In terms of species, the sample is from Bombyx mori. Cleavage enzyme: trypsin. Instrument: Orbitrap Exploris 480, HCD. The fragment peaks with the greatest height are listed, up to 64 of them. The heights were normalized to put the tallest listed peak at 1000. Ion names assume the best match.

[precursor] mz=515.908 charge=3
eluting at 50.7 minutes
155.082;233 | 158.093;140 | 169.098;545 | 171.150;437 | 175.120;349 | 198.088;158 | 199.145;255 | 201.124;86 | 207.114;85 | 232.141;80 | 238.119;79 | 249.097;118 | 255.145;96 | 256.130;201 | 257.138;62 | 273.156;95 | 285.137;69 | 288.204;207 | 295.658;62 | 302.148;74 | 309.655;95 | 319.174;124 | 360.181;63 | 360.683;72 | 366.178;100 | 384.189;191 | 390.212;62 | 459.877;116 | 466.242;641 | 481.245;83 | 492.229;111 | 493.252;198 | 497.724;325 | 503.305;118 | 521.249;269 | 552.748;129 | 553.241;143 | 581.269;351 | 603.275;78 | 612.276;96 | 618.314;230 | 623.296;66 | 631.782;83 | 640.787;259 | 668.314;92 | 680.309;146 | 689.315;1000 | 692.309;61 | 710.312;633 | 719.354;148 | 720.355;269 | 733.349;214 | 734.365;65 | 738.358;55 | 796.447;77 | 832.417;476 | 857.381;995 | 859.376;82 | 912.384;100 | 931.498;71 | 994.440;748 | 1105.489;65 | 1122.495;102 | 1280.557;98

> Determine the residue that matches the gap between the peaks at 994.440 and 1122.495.
gap=128.055; residue=glutamine (Q); residue mass=128.059

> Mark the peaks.
175.120 [y1], 232.141 [y2], 319.174 [y3], 466.242 [y4], 581.269 [y5], 710.312 [y6], 857.381 [y7], 994.440 [y8], 497.724 [y8(2+)], 1122.495 [y9], 612.276 [y10(2+)], 1280.557 [y11], 640.787 [y11(2+)], 689.315 [y12(2+)], 459.877 [y12(3+)], 492.229 [y13(3+)], 169.098 [b2], 158.093 [y1-NH3], 302.148 [y3-NH3], 552.748 [y9-H2O(2+)], 553.241 [y9-NH3(2+)], 603.275 [y10-H2O(2+)], 631.782 [y11-H2O(2+)], 680.309 [y12-H2O(2+)], 155.082 [internal PG], 238.119 [internal PGT-H2O], 256.130 [internal PGT], 285.137 [internal HF], 384.189 [internal PGTQ], 481.245 [internal PPGTQ], 521.249 [internal PGTQH], 668.314 [internal PGTQHF]

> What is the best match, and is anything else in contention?
#1 APPGTQHFEDFSGR	99%